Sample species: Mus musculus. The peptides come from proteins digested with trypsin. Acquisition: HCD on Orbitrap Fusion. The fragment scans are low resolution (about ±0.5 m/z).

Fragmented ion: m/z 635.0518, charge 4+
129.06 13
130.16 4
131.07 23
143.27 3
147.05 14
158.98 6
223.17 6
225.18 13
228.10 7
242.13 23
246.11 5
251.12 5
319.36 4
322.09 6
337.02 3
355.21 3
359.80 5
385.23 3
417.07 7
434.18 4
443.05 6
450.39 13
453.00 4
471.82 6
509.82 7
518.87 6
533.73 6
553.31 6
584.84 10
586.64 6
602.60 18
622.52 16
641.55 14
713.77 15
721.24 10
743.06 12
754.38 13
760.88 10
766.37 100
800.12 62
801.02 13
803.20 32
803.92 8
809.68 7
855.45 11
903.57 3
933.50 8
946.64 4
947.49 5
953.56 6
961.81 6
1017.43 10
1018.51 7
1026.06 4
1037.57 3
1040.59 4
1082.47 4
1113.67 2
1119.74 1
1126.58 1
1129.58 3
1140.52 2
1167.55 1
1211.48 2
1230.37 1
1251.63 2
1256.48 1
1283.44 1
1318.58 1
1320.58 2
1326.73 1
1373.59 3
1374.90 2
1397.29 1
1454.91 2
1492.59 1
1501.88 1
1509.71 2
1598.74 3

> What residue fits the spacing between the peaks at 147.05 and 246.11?
Subtraction gives 99.06, which matches the residue mass of valine (V) (99.07).

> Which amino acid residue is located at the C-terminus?
Lysine, symbol K.

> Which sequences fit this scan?
LQASSEGHEPQEDDDLAQRGQVK [99%]

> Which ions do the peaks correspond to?
y21 3+ (766.37), y14 2+ (800.12), y22-H2O 3+ or y22-NH3 3+ (803.20), b2 (242.13), y16 3+ or y11 2+ (622.52), y19 3+ (713.77), y1 (147.05), y17 3+ (641.55), y1-H2O (129.06), b2-NH3 (225.18), y8 2+ (450.39), y15-H2O 2+ (855.45), y18-NH3 2+ or y18-H2O 2+ (1017.43), y2-H2O (228.10), b10 2+ (518.87), y14 3+ (533.73), y2 (246.11), y18 2+ (1026.06), b20 2+ (1082.47), y10 (1129.58), y14 (1598.74), y12 (1373.59)

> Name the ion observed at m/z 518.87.
The peak at m/z 518.87 is b10 2+: the first 10 residues (LQASSEGHEP), charge 2+.

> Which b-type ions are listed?
b2, b10 and b20.

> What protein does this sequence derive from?
Small ribosomal subunit protein mS23 (Mrps23, Q8VE22), residues 145 to 167.

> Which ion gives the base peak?
That peak, m/z 766.37, is y21 3+: the last 21 residues (ASSEGHEPQEDDDLAQRGQVK), charge 3+.